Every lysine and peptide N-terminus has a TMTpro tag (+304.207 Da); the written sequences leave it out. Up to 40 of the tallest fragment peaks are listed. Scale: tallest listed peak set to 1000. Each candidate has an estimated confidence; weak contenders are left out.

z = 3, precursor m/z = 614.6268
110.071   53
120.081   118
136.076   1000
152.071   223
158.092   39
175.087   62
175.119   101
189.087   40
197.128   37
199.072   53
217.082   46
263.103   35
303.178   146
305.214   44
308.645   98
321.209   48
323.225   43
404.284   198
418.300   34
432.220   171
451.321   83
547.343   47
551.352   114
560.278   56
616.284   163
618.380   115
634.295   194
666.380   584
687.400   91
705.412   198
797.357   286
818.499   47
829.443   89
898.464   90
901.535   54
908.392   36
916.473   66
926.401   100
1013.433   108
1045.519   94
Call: VFDYSEYW(ox)EGAR
Confidence: 90%
Mods: oxidation on W8; Chemical formula: C79[13C]7H117N17[15N]2O26; Precursor mass error: -0.4 ppm; Bonds covered: 10 of 11; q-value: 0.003; Neutral mass: 1840.859 Da; Order not shown by the fragments: G10-A11
Ions assigned: imm. F (120.081), imm. Y (136.076), y1-NH3 (158.092), y1 (175.119), int(SE-CO) (189.087), int(SE-H2O) (199.072), int(SE) (217.082), int(FD) (263.103), y3 (303.178), whole tag (305.214), y5-H2O^2 (308.645), b1 (404.284), y4 (432.220), b2 (551.352), y5-H2O (616.284), y5 (634.295), b3 (666.380), y6 (797.357), b4 (829.443), b5-H2O (898.464), y7-H2O (908.392), b5 (916.473), y7 (926.401), y8 (1013.433), b6 (1045.519)

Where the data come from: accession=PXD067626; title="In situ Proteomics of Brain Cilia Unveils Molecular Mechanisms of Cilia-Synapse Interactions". In terms of species, the sample is from Mus musculus. Experimental condition: extract: streptavidin-enriched biotinylated proteins; fraction: fraction 3. The digestion used trypsin. Fragmentation = HCD.